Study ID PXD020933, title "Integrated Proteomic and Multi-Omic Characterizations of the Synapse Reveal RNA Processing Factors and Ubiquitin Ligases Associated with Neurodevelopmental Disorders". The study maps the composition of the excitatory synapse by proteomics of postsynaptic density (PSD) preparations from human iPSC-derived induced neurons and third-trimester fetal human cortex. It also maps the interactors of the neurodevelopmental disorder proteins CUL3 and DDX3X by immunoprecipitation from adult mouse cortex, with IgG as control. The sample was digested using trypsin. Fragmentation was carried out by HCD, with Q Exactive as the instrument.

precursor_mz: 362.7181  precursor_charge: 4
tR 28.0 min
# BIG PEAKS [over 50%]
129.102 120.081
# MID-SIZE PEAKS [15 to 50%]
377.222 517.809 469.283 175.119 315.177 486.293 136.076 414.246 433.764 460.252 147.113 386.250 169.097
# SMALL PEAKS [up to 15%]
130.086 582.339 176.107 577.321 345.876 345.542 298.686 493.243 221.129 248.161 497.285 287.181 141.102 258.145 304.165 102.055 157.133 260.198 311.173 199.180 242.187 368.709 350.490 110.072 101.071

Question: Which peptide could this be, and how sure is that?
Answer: RGTVPALPERPVR [near certain]

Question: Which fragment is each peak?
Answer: 175.119 y1 +R | 377.222 y6 2+ | 433.764 y7 2+ +L | 469.283 y8 2+ +A | 517.809 y9 2+ +P | 345.542 y9 3+ | 315.177 b3 +RGT | 414.246 b4 +V | 582.339 b6 +PA | 368.709 y6-NH3 2+ | 287.181 a3 | 386.250 a4 | 258.145 GTV internal | 102.055 imm E | 345.876 y9 3+ iso1

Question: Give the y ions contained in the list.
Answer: y1, y6, y7, y8 and y9.

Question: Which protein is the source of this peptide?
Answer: Calmodulin-regulated spectrin-associated protein 3 (CAMSAP3, Q9P1Y5, Homo sapiens), residues 111 to 123.